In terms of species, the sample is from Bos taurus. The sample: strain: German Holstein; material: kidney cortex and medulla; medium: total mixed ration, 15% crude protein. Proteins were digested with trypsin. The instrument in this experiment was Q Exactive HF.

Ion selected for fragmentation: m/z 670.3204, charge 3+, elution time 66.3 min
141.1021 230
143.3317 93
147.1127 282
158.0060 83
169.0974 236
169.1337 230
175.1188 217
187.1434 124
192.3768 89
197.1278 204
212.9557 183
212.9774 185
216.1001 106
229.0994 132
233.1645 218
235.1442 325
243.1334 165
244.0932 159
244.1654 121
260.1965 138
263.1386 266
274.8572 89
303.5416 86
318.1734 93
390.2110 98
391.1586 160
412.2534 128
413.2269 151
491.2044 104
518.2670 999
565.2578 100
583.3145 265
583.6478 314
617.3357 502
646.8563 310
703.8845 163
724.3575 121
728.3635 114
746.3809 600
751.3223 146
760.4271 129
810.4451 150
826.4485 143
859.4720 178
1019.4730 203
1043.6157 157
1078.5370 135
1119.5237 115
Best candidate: VYLPNDTSEMLEVGANTR [90%]
Elemental formula: C85H137N23O31S; Precursor mass error: -8.8 ppm; Explained intensity: 37%; Bonds covered: 8 of 17; From protein: Unconventional myosin-VIIb (MYO7B, A0AAA9T0J5)
What each peak is: y1 = 175.1188 | y3 = 390.2110 | y5 = 518.2670 | y6 = 617.3357 | y7 = 746.3809 | y8 = 859.4720 | b2 = 263.1386 | b9 = 1019.4730 | y7-H2O = 728.3635 | a2 = 235.1442